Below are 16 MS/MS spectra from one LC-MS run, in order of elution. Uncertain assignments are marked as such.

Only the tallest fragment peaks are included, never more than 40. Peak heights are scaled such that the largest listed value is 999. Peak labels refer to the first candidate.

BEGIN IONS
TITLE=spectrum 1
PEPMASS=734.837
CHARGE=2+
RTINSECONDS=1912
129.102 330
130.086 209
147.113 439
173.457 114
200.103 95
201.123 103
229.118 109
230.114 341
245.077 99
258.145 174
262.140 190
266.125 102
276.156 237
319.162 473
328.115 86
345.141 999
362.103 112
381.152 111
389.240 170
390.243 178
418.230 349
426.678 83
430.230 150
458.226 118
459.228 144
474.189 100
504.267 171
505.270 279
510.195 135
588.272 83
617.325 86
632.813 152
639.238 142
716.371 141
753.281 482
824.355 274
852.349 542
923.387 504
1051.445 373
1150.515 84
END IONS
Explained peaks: 147.113 (y1), 262.140 (y2), 319.162 (y3), 418.230 (y4), 617.325 (y6), 266.125 (b2), 381.152 (b3), 510.195 (b4), 639.238 (b5), 753.281 (b6), 852.349 (b7), 426.678 (b7^2+), 923.387 (b8), 1051.445 (b9), 1150.515 (b10), 129.102 (y1-18), 130.086 (y1-17), 824.355 (a7), 200.103 (AQ internal), 245.077 (DE internal)
Match: [Carbamidomethyl]-AHDEENVAQVGDK
Assignment confidence: 50%
Also possible: AH[Carbamidomethyl]DEENVAQVGDK, probability 25%
The peaks do not settle the modification site.

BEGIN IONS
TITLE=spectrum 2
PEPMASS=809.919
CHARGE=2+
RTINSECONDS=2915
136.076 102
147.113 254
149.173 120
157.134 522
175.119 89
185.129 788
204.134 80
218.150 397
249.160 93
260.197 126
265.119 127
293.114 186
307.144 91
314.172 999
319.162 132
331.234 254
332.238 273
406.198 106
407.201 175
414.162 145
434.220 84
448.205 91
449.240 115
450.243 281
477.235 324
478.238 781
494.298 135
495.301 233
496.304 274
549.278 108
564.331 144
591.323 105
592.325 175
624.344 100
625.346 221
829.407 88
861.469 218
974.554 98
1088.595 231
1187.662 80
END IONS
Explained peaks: 147.113 (y1), 260.197 (y2), 861.469 (y7), 974.554 (y8), 1088.595 (y9), 1187.662 (y10), 414.162 (b5-18)
Match: SGEGTVNITNEK[Methyl]DIK
Assignment confidence: 30%
Also possible: SGEGTVNITNEKD[Methyl]IK, probability 5%
The peaks do not settle the modification site.

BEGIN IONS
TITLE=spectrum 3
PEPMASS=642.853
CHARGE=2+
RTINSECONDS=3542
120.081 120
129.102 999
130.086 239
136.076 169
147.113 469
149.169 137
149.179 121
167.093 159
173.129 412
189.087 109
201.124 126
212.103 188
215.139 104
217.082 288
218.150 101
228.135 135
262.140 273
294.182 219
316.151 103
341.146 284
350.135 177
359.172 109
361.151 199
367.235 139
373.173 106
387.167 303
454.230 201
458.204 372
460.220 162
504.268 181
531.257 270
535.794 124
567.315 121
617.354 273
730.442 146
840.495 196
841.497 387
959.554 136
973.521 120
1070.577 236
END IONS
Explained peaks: 147.113 (y1), 218.150 (y2), 840.495 (y8), 217.082 (b2), 316.151 (b3), 129.102 (y1-18), 130.086 (y1-17), 201.124 (y2-17), 189.087 (a2), 841.497 (y8 iso1)
Match: TDVQPLLNQGAK isolated at M+1
Assignment confidence: 80%

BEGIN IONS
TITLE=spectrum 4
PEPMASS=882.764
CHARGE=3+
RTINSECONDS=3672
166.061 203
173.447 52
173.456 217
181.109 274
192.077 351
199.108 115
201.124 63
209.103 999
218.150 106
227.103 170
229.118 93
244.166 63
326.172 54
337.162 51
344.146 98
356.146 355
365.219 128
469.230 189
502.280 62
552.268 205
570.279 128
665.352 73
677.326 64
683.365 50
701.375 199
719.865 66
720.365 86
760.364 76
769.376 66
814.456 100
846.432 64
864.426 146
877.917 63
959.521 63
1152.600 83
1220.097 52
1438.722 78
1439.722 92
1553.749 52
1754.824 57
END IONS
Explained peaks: 218.150 (y2), 365.219 (y3), 502.280 (y4), 701.375 (y7), 814.456 (y8), 1152.600 (y11), 1438.722 (y15), 719.865 (y15^2+), 1553.749 (y16), 1754.824 (y18), 877.917 (y18^2+), 209.103 (b2), 677.326 (b6), 201.124 (y2-17), 760.364 (b7-18), 181.109 (a2), 199.108 (PE-28 internal), 227.103 (PE internal), 337.162 (GAAH internal), 356.146 (PEE internal), 469.230 (PEEL internal), 570.279 (PEELT internal), 683.365 (PEELTI internal), 720.365 (y15^2+ iso1), 1439.722 (y15 iso1)
Match: AHPEELTISNN[Deamidated]GTGASNHIGAAHFAK isolated at M+1
Assignment confidence: 85%
Matched intensity: 67%; Backbone bonds with an ion: 11 of 25; Protein: Recombinase RecA (HMPREF0397_1072, D5RCY7); Location: 153-178; Species: Fusobacterium nucleatum; Order not shown by the fragments: A1-H2, P3-L6, T7-I8, S9-N10, G12-A15, S16-H18, G20-A22, A25-K26

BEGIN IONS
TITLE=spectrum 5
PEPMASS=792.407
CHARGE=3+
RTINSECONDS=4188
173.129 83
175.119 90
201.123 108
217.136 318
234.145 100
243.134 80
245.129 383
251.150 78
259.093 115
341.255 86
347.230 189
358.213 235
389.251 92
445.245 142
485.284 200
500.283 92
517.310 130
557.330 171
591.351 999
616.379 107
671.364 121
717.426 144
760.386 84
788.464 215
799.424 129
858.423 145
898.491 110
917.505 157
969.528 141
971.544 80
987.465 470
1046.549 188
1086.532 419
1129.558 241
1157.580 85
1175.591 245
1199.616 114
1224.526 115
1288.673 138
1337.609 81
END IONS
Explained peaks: 389.251 (y3), 517.310 (y4), 616.379 (y5), 717.426 (y6), 788.464 (y7), 917.505 (y8), 1046.549 (y9), 1175.591 (y10), 1288.673 (y11), 341.255 (b3), 557.330 (b5), 858.423 (b8), 987.465 (b9), 1086.532 (b10), 1199.616 (b11), 500.283 (y4-17), 1157.580 (y10-18), 173.129 (VT-28 internal), 201.123 (VT internal), 243.134 (IE internal), 259.093 (EE internal)
Match: KLVTDN[Deamidated]GEEVIEEEATVQNKK isolated at M+1
Assignment confidence: 90%
Matched intensity: 47%; Backbone bonds with an ion: 13 of 20; Protein: Lipoprotein (HMPREF0397_1640, D5REK5); Location: 51-71; Species: Fusobacterium nucleatum; Order not shown by the fragments: K1-V3, T4-D5, N6-E8, N19-K21

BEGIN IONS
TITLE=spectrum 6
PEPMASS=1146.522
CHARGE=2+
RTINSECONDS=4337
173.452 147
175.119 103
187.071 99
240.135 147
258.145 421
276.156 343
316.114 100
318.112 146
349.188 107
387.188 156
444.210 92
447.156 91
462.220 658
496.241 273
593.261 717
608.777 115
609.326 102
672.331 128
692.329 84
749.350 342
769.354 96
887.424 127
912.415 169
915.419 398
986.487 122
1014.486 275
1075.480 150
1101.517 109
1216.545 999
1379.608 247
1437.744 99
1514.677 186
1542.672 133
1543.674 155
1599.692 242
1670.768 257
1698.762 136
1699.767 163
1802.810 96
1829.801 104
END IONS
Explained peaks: 276.156 (y2), 462.220 (y4), 593.261 (y5), 692.329 (y6), 749.350 (y7), 912.415 (y8), 1075.480 (y9), 258.145 (b3), 672.331 (b6), 915.419 (b8), 1014.486 (b9), 1101.517 (b10), 1216.545 (b11), 608.777 (b11^2+), 1379.608 (b12), 1542.672 (b13), 1599.692 (b14), 1698.762 (b15), 1829.801 (b16), 387.188 (y3-18), 444.210 (y4-18), 240.135 (b3-18), 769.354 (b7-17), 887.424 (a8), 986.487 (a9), 1514.677 (a13), 1670.768 (a15), 187.071 (GE internal), 316.114 (GEE internal), 318.112 (MGE internal), 447.156 (MGEE internal), 1543.674 (b13 iso1), 1699.767 (b15 iso1)
Match: SVAREENEVSDYYGVMGEEK isolated at M+1
Assignment confidence: 90%
Matched intensity: 89%; Backbone bonds with an ion: 12 of 19; Protein: Uncharacterized protein (HMPREF0397_2094, D5RFV9); Location: 123-142; Species: Fusobacterium nucleatum; Order not shown by the fragments: S1-A3, R4-E6, N7-E8, G17-E18, E19-K20

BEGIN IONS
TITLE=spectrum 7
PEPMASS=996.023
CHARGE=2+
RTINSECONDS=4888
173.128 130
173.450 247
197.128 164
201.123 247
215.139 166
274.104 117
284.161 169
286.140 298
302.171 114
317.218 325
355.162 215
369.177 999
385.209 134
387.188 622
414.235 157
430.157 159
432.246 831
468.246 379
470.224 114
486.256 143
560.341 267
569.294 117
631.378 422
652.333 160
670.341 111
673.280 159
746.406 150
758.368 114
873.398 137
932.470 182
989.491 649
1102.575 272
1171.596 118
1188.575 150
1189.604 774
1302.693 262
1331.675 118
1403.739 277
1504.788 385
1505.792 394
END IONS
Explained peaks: 317.218 (y3), 432.246 (y4), 560.341 (y5), 631.378 (y6), 746.406 (y7), 932.470 (y9), 989.491 (y10), 1102.575 (y11), 1189.604 (y12), 1302.693 (y13), 1403.739 (y14), 1504.788 (y15), 286.140 (b3), 387.188 (b4), 486.256 (b5), 414.235 (y4-18), 1171.596 (y12-18), 369.177 (b4-18), 468.246 (b5-18), 569.294 (b6-18), 670.341 (b7-18), 173.128 (TV-28 internal), 197.128 (IT-18 internal), 201.123 (TV internal), 215.139 (IT internal), 284.161 (TVT-18 internal), 302.171 (TVT internal), 1505.792 (y15 iso1)
Match: GDITVTTLSLGGEDAKN[Deamidated]GLK isolated at M+1
Assignment confidence: 80%

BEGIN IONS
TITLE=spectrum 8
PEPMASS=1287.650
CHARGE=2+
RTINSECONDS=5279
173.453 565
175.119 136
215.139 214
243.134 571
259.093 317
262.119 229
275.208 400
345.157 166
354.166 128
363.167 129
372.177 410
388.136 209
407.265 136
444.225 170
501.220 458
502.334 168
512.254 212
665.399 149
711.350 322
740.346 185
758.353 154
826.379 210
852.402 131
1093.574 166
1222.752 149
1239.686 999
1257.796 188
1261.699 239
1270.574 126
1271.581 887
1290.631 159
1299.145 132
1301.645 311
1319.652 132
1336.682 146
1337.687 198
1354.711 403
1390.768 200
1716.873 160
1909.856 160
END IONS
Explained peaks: 275.208 (y2), 502.334 (y4), 665.399 (y5), 1239.686 (y10), 1354.711 (y11), 1716.873 (y14), 243.134 (b2), 372.177 (b3), 501.220 (b4), 758.353 (b7), 1337.687 (y11-17), 354.166 (b3-18), 740.346 (b7-18), 215.139 (a2), 259.093 (EE internal), 363.167 (AQY internal), 388.136 (EEE internal)
Match: IEEELGSVAQYN[Deamidated]GRDVFYNIKK isolated at M+1
Assignment confidence: 90%
Matched intensity: 50%; Backbone bonds with an ion: 10 of 21; Protein: Enolase (eno, Q8RI55); Location: 413-434; Species: Fusobacterium nucleatum; Order not shown by the fragments: I1-E2, L5-S7, A9-Y11, G13-F17, N19-I20

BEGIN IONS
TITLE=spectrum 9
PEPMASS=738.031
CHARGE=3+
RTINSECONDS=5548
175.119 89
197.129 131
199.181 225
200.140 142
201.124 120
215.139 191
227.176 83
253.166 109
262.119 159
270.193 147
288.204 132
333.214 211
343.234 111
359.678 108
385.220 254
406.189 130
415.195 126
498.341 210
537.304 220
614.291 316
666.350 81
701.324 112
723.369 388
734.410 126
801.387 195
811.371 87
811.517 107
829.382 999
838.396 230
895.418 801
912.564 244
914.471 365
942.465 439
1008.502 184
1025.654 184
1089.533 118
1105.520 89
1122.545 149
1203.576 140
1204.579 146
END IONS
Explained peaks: 333.214 (y3), 537.304 (y5), 666.350 (y6), 723.369 (y7), 838.396 (y8), 895.418 (y9), 1008.502 (y10), 1122.545 (y11), 270.193 (b2), 385.220 (b3), 614.291 (b6), 701.324 (b7), 829.382 (b8), 415.195 (b8^2+), 942.465 (b9), 1089.533 (b10), 1203.576 (b11), 1105.520 (y11-17), 253.166 (b2-17), 811.371 (b8-18), 406.189 (b8-18^2+), 801.387 (a8), 914.471 (a9), 262.119 (FN internal), 1204.579 (b11 iso1)
Match: LRDGGDSQIFNLGN[Deamidated]GEGFSVK isolated at M+1
Assignment confidence: 90%
Matched intensity: 74%; Backbone bonds with an ion: 14 of 20; Protein: UDP-glucose 4-epimerase (galE, A0AAX3MAI3); Location: 240-260; Species: Fusobacterium nucleatum; Order not shown by the fragments: L1-R2, G4-D6, G17-F18, S19-K21

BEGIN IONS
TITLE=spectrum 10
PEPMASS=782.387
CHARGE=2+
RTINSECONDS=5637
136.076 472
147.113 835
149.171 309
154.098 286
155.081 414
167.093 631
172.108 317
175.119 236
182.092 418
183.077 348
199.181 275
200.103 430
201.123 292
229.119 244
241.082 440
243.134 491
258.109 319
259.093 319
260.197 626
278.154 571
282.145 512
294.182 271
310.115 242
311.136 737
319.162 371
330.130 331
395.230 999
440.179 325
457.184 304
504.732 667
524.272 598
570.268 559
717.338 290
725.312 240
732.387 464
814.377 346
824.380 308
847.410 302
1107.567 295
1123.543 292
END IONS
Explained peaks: 147.113 (y1), 278.154 (y2), 732.387 (y5), 847.410 (y6), 1107.567 (y8), 200.103 (b2), 182.092 (b2-18), 183.077 (b2-17), 311.136 (b3-17), 440.179 (b4-17), 814.377 (b7-18), 504.732 (b8-18^2+), 172.108 (a2), 457.184 (DH[Carbamidomethyl]F internal), 570.268 (FIDH[Carbamidomethyl] internal)
Match: QAQEFIDH[Carbamidomethyl]FIMK
Assignment confidence: 70%

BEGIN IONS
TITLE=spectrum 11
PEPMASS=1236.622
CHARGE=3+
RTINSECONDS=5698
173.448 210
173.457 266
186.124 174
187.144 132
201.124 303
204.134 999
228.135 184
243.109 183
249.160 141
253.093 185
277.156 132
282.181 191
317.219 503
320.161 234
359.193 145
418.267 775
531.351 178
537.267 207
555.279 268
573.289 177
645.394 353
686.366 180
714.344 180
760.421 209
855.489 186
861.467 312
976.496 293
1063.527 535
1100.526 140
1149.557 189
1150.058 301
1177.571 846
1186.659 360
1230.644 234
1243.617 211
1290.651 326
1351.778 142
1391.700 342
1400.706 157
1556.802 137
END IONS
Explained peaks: 204.134 (y2), 317.219 (y3), 418.267 (y4), 531.351 (y5), 645.394 (y6), 760.421 (y7), 861.467 (y8), 976.496 (y9), 1063.527 (y10), 1177.571 (y11), 1290.651 (y12), 1391.700 (y13), 201.124 (b2), 573.289 (b6), 1243.617 (b12), 186.124 (y2-18), 282.181 (b3-18), 555.279 (b6-18), 1150.058 (b23-17^2+), 228.135 (LN internal), 243.109 (NQ internal), 249.160 (YL-28 internal), 277.156 (YL internal), 320.161 (GVY internal)
Match: ISVGDTLGDKQEGVGVYLAGNNQTLNSDTDNLTIGK isolated at M+1
Assignment confidence: 85%
Matched intensity: 73%; Backbone bonds with an ion: 15 of 35; Protein: Autotransporter beta-domain protein (HMPREF0397_1283, D5RDJ8); Location: 1539-1574; Species: Fusobacterium nucleatum; Order not shown by the fragments: I1-S2, V3-T6, L7-E12, G13-Q23, G35-K36

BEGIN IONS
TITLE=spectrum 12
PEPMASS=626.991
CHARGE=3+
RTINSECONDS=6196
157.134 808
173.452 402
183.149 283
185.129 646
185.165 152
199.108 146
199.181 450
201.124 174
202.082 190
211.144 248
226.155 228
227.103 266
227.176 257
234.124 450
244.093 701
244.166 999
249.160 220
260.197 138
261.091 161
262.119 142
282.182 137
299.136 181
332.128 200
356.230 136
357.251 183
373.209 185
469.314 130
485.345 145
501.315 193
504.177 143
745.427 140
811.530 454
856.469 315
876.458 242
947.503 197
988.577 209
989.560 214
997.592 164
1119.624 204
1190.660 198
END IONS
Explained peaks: 244.166 (y2), 357.251 (y3), 485.345 (y4), 988.577 (y8), 1119.624 (y9), 1190.660 (y10), 185.129 (b2), 226.155 (y2-18), 157.134 (a2), 244.093 (AGD internal), 332.128 (MEA internal), 356.230 (LNK internal), 469.314 (LNKL internal)
Match: IAAGDMEAMFELNKLPK isolated at M+1
Assignment confidence: 90%
Matched intensity: 43%; Backbone bonds with an ion: 7 of 16; Protein: Small ribosomal subunit protein uS14 (rpsN, Q8RIG9); Location: 31-47; Species: Fusobacterium nucleatum; Order not shown by the fragments: I1-A2, A3-E7, F10-N13, P16-K17

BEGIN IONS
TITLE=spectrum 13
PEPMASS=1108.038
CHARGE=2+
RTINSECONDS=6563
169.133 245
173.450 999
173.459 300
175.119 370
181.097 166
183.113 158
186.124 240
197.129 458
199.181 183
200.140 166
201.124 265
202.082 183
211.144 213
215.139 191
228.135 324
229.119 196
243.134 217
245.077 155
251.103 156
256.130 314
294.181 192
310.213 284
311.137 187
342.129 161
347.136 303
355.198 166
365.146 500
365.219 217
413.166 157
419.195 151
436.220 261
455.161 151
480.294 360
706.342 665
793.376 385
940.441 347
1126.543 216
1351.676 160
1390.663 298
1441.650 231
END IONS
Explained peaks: 294.181 (y2), 365.219 (y3), 706.342 (y6), 793.376 (y7), 940.441 (y8), 1126.543 (y10), 1441.650 (y13), 251.103 (b2), 365.146 (b3), 347.136 (b3-18), 310.213 (PVL internal), 342.129 (PED internal), 413.166 (PEDA internal)
Match: YSNVPVLADESVFSPEDAFK isolated at M+1
Assignment confidence: 90%
Matched intensity: 35%; Backbone bonds with an ion: 9 of 19; Protein: Dipeptide epimerase (catB, D5RB80); Location: 253-272; Species: Fusobacterium nucleatum; Order not shown by the fragments: Y1-S2, V4-L7, A8-E10, S11-V12, P15-D17, F19-K20

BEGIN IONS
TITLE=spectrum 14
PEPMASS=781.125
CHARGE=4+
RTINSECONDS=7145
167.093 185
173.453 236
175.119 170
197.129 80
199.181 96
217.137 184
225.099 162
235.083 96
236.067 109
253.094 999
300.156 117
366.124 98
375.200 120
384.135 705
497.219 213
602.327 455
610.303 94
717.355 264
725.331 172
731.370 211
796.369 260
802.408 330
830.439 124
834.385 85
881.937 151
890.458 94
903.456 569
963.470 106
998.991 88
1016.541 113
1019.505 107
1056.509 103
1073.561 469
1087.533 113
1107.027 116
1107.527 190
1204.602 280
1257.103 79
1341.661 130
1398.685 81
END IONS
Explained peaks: 175.119 (y1), 375.200 (y3), 602.327 (y5), 731.370 (y6), 802.408 (y7), 903.456 (y8), 1016.541 (y9), 1073.561 (y10), 1204.602 (y11), 1341.661 (y12), 881.937 (y15^2+), 963.470 (y16^2+), 998.991 (y17^2+), 1056.509 (y18^2+), 1107.027 (y19^2+), 253.094 (b2), 384.135 (b3), 497.219 (b4), 610.303 (b5), 725.331 (b6), 796.369 (b7), 834.385 (b14^2+), 235.083 (b2-18), 366.124 (b3-18), 225.099 (a2), 300.156 (LDA internal), 1107.527 (y19^2+ iso1)
Match: DHMILDALTDAYH[Carbamidomethyl]NIHMGITAENIAER
Assignment confidence: 55%
Also possible: DHMILDALTDAYHNIH[Carbamidomethyl]MGITAENIAER, probability 15%
The peaks do not settle the modification site.

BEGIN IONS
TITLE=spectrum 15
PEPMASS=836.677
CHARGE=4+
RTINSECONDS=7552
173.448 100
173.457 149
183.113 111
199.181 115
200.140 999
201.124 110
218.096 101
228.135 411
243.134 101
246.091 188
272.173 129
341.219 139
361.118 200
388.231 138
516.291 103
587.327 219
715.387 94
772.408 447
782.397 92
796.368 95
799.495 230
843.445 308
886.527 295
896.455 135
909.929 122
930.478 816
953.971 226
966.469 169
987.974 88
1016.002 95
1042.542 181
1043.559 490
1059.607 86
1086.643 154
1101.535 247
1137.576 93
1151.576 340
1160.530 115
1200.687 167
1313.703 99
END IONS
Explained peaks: 388.231 (y4), 516.291 (y5), 587.327 (y6), 715.387 (y7), 772.408 (y8), 843.445 (y9), 930.478 (y10), 1043.559 (y11), 1313.703 (y14), 896.455 (y18^2+), 953.971 (y19^2+), 1151.576 (y23^2+), 228.135 (b2), 341.219 (b3), 1042.542 (b9), 909.929 (b16^2+), 966.469 (b17^2+), 1016.002 (b18^2+), 1101.535 (b20^2+), 200.140 (a2), 183.113 (LS-18 internal), 201.124 (LS internal), 243.134 (LE internal)
Match: NILEETKVDPANIDEVIVGNVLSAGQAQGVGR + a calcium ion in place of two protons (+37.947 Da) (site open)
Assignment confidence: 90%
Protein: Acetyl-CoA C-acetyltransferase (atoB, D5RE94); Location: 36-67; Species: Fusobacterium nucleatum

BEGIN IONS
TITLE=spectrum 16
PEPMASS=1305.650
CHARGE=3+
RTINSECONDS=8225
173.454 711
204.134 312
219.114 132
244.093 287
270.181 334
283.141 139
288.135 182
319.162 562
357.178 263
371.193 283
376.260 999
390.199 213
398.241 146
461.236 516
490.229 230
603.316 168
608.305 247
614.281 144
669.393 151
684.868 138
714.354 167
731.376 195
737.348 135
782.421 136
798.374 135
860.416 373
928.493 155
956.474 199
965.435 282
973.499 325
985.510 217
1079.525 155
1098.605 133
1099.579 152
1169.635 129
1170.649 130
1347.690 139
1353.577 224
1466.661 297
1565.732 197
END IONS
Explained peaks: 204.134 (y2), 319.162 (y3), 390.199 (y4), 461.236 (y5), 608.305 (y6), 737.348 (y7), 965.435 (y9), 1353.577 (y12), 1466.661 (y13), 1565.732 (y14), 270.181 (b3), 669.393 (b8), 928.493 (b11), 985.510 (b12), 1098.605 (b13), 1169.635 (b14), 782.421 (b9-18), 219.114 (AF internal), 244.093 (NE internal)
Match: VGIIGAGTMGAGIAQAFAQTEGFTVVLC[Carbamidomethyl]DINNEFAAN[Deamidated]GK isolated at M+1
Assignment confidence: 90%
Matched intensity: 46%; Backbone bonds with an ion: 16 of 38; Protein: 3-hydroxyacyl-CoA dehydrogenase, NAD binding domain protein (hbd, D5RAC0); Location: 3-41; Species: Fusobacterium nucleatum; Order not shown by the fragments: V1-I3, I4-T8, M9-A11, Q15-V25, C28-I30, G38-K39

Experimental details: Derived from Fusobacterium nucleatum subsp. nucleatum ATCC 23726. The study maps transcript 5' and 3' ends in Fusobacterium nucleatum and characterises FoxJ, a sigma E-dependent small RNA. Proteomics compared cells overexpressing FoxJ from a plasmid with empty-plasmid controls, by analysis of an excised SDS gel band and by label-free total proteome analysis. Proteins were cut into peptides with trypsin. The spectra come from Orbitrap Fusion, and fragmentation was by HCD.